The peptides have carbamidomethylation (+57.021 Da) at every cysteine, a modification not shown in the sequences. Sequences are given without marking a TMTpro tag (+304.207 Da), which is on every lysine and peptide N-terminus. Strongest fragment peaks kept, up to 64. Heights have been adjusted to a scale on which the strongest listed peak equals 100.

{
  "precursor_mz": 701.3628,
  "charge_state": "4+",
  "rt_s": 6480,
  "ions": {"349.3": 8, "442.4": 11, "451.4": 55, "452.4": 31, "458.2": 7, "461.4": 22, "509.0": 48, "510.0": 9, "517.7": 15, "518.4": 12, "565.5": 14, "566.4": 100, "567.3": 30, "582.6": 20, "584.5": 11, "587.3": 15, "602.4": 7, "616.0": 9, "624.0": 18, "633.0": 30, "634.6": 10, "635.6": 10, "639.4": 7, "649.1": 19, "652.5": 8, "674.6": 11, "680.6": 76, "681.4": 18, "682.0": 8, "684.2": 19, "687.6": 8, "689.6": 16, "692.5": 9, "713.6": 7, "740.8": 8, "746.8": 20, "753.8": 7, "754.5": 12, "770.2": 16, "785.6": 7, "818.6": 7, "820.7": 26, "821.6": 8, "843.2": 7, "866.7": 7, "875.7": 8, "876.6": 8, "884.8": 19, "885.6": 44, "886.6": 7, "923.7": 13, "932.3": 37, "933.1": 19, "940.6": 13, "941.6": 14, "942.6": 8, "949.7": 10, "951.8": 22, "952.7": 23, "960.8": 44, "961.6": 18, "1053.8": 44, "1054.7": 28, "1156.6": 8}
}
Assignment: CVQQTIETIEENIGWMDK
Posterior probability: 99%
Formula: C109[13C]14H198N26[15N]4O39S2; Precursor mass error: -0.1 ppm; Share of listed intensity explained: 50%; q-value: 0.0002; Protein's organism: Homo sapiens; Order not shown by the fragments: C1-Q3, Q4-T5, I6-T8
Labelled peaks: 349.3 (y3(2+)), 442.4 (y4(2+)), 451.4 (y1), 566.4 (y2), 567.3 (y2+i), 584.5 (y7(2+)), 633.0 (b8(2+)), 649.1 (y8(2+)), 680.6 (b9-18(2+)), 689.6 (b9(2+)), 692.5 (b3), 713.6 (y9(2+)), 770.2 (y10(2+)), 818.6 (b11(2+)), 820.7 (y11(2+) or b4), 875.7 (b12(2+)), 932.3 (b13(2+)), 940.6 (y5), 941.6 (y13(2+)), 951.8 (b14-18(2+)), 960.8 (b14(2+)), 1053.8 (y6 or b15(2+))

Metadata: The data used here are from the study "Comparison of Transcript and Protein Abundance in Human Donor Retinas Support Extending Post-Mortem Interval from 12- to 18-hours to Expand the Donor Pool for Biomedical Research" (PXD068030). The sample was taken from Homo sapiens. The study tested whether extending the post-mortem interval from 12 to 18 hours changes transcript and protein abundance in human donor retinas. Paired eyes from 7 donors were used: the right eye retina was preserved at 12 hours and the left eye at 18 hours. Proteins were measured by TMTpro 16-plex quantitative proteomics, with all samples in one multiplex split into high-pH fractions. Experimental condition: material: retina (macular punch inferior to fovea); mixed in multiplex: post-mortem interval 12 h and 18 h, 7 donors; fraction: high pH fraction 27% acetonitrile. enzyme=trypsin. Instrument: Orbitrap Eclipse, CID. The fragment scans are low resolution (about ±0.5 m/z).